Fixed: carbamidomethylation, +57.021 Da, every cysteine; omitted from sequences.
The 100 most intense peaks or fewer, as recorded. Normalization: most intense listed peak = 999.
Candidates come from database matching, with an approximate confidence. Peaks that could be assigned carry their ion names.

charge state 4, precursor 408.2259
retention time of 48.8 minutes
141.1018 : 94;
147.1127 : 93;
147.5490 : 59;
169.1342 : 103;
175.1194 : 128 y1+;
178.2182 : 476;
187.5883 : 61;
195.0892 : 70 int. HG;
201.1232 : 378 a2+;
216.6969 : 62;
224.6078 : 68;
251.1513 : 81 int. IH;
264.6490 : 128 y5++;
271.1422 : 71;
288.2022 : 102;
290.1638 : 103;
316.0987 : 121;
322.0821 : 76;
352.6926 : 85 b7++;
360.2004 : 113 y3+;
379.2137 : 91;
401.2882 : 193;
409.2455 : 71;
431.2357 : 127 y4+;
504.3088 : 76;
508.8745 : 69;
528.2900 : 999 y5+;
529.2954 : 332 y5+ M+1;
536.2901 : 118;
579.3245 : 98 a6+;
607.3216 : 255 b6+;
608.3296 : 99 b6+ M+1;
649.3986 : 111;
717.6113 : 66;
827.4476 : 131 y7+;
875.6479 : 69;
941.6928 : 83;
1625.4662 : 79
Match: DLIHGAPVGK[GG]PAANR (0.99)
Formula: C70H116N24O21 | Precursor mass error: -0.1 ppm | Backbone bonds with an ion: 7 of 14

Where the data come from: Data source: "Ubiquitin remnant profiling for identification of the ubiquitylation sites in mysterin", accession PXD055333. Organism: Homo sapiens. Experimental condition: strain: HEK293T; material: cells; extract: K-ε-GG ubiquitin remnant peptide enrichment. Enzymatic digestion was performed using trypsin. Spectra were acquired by HCD fragmentation; the instrument was Orbitrap Fusion Lumos.